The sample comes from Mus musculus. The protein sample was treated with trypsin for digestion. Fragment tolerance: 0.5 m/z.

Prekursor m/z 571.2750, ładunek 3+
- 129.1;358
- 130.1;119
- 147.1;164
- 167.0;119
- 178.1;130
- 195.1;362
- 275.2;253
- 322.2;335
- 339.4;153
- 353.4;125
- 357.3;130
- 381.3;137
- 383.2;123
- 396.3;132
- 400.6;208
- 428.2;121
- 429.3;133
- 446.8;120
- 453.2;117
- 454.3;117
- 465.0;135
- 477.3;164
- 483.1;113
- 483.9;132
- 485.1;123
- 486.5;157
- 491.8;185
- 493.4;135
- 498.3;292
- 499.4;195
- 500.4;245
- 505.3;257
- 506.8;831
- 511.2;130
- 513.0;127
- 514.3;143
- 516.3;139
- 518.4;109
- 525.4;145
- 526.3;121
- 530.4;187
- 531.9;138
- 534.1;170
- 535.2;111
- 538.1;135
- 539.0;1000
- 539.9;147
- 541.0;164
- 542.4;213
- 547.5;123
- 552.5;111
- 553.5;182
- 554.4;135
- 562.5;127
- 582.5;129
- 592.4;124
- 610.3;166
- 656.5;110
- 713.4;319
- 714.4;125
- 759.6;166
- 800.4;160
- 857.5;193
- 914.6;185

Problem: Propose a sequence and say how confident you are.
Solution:
1. GHSGGSSGGGGGGSGGGPGIKK [99%]

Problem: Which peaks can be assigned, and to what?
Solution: y1-H2O+ (129.1), y1+ (147.1), b2+ (195.1), y2+ (275.2), y10++ (429.3), y12++ (486.5), b14++ (500.4), y20+++ (506.8), y5+ (542.4), y7+ (656.5), y8+ (713.4), y8+ isotope (714.4), y20++ (759.6), y9+ (800.4), y10+ (857.5), y11+ (914.6)

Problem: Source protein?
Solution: Fibronectin type III domain-containing protein 3B (Fndc3b, Q6NWW9), residues 228 to 249.

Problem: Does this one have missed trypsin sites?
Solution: It contains 1, located after K21.

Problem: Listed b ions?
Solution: b2 and b14.